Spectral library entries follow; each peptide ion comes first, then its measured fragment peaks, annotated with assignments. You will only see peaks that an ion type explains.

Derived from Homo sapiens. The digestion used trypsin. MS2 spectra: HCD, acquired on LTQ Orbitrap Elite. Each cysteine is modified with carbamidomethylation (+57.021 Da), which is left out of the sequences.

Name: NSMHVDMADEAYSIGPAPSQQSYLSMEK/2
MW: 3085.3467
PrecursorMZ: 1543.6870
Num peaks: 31
258.1433 74 y2-H2O
352.1591 67 int(HVD)
407.1949 119 y3
441.2097 75 int(PSQQ)
442.1876 182 a4
453.1563 68 b4-NH3
470.1814 639 b4
494.2267 348 y4
541.2571 148 a5
569.2498 489 b5
607.3107 182 y5
684.2756 343 b6
770.3695 200 y6
815.3184 306 b7
886.3533 287 b8
1001.3812 368 b9
1130.4275 298 b10
1201.4553 452 b11
1297.6064 746 y11
1364.5239 363 b12
1433.5391 300 b13-H2O
1451.5618 209 b13
1465.7097 382 y13
1504.7089 63 y14-H2O
1522.7168 999 y14
1546.6254 427 b14-H2O
1564.6389 185 b14
1621.6687 158 b15
1635.7909 134 y15
1722.8420 199 y16
1789.7485 72 b17
Confidence in the match: near certain, 99%

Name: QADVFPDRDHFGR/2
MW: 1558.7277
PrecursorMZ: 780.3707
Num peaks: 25
172.1075 90 a2
175.1178 185 y1
200.1019 53 b2
232.1402 47 y2
297.1187 95 b3-H2O
315.1283 159 b3
394.2007 283 y6++
396.1864 82 b4-H2O
397.1736 98 b4-NH3
414.1970 109 b4
500.2369 103 y8++
516.2663 914 y4
573.7764 117 y9++
614.7997 46 y10-NH3++
623.3080 887 y10++
631.2908 108 y5
770.3705 52 y6-NH3
771.3646 778 precursor-H2O++
771.8607 999 precursor-NH3++
787.3923 98 y6
982.4527 347 y8-NH3
1026.4564 106 b9-H2O
1027.4524 128 b9-NH3
1044.4729 349 b9
1129.5144 110 y9-NH3
Confidence in the match: near certain, 99%

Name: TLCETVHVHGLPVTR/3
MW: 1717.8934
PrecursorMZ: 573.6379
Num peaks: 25
133.0428 134 immonium C(cam)
175.1185 143 y1
187.1437 999 a2
197.1281 46 b2-H2O
209.1396 71 int(VH-CO)
215.1385 115 b2
237.1340 112 int(VH)
262.0850 52 int(CE-CO)
290.0797 103 int(CE)
338.1805 64 int(TVH)
373.1166 90 int(CET-H2O)
390.2284 82 y7++
391.1272 88 int(CET)
472.2871 222 y4
508.2918 136 y9++
608.3503 84 y11++
642.3926 322 y6
672.8716 60 y12++
673.3726 61 y12++ M+1
744.3789 60 y13-NH3++
752.8849 225 y13++
753.3869 275 y13++ M+1
779.4500 576 y7
878.5181 227 y8
1015.5803 148 y9
Confidence in the match: near certain, 99%